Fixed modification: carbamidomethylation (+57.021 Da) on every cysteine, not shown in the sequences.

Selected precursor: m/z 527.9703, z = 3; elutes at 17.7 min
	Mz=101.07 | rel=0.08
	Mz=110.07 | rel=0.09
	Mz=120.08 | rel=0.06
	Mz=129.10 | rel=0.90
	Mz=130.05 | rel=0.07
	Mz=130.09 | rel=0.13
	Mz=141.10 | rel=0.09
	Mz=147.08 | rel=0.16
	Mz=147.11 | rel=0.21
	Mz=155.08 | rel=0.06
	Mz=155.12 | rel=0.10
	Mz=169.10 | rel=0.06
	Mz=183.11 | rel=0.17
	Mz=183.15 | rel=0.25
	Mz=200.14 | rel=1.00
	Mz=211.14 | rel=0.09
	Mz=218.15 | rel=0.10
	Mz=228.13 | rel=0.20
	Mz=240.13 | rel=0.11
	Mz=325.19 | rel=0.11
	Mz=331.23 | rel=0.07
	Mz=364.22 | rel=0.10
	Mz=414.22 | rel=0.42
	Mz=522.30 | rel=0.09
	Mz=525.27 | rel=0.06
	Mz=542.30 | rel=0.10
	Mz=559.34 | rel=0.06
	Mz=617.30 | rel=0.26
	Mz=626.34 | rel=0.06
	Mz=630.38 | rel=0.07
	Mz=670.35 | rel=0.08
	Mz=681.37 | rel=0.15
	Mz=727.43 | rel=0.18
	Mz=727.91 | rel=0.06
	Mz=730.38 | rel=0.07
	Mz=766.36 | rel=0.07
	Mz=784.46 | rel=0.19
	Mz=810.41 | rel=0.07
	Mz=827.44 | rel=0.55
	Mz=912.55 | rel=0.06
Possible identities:
1. KGQEVQKGPAVEIAK | 99%
Matched intensity: 54% | Backbone bonds with an ion: 9 of 14 | From protein: Dynein axonemal intermediate chain 1 (DNAI1, Q9UI46) | Location: 670-684
Fragment assignments: 101.07 (immonium Q); 129.10 (y(1)-H2O); 130.09 (y(1)-NH3); 147.11 (y(1)); 169.10 (b(2)-NH3); 200.14 (y(2)-H2O); 218.15 (y(2)); 325.19 (internal-GPAV); 331.23 (y(3)); 364.22 (y(7)++); 522.30 (precursor-NH3+++); 525.27 (b(5)-NH3); 542.30 (b(5)); 559.34 (y(5)); 626.34 (b(12)++); 630.38 (y(6)); 670.35 (b(6)); 727.43 (y(7)); 784.46 (y(8)); 912.55 (y(9))

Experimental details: Organism: Homo sapiens. Recorded for this sample: material: ejaculated spermatozoa. Digestion of the proteins employed trypsin. Fragment ions were generated by HCD.